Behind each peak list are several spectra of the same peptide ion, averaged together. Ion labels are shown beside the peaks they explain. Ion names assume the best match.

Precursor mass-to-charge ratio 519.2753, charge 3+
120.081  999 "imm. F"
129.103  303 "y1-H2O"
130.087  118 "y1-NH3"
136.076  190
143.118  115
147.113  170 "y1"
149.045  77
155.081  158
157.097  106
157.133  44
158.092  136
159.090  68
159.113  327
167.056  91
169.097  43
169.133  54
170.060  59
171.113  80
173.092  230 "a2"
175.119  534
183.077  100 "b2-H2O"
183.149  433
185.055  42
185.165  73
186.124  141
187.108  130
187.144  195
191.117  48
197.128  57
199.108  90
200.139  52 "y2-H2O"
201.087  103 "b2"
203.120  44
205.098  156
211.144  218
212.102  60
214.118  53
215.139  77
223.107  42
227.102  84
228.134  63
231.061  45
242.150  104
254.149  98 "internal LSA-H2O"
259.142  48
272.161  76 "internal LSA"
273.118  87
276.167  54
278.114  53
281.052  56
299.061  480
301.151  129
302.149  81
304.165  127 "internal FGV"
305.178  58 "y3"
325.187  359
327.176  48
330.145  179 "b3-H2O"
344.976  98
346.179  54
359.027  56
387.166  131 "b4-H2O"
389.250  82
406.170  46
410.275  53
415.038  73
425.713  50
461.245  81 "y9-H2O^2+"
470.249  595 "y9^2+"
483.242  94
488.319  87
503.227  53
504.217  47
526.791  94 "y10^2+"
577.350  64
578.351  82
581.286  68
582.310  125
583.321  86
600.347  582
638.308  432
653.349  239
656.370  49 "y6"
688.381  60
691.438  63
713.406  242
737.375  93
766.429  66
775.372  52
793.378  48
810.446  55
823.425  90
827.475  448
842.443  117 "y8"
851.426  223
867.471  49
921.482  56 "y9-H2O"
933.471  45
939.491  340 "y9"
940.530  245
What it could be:
1) EAFGVLPEGHTLSAK, 0.99
Modifications: none
Formula: C70H110N18O22
Intensity explained: 29%
From protein: Redox-sensitive transcriptional activator SoxR (soxR, P0ACS2)

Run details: Sample from Escherichia coli. Fragmentation: HCD.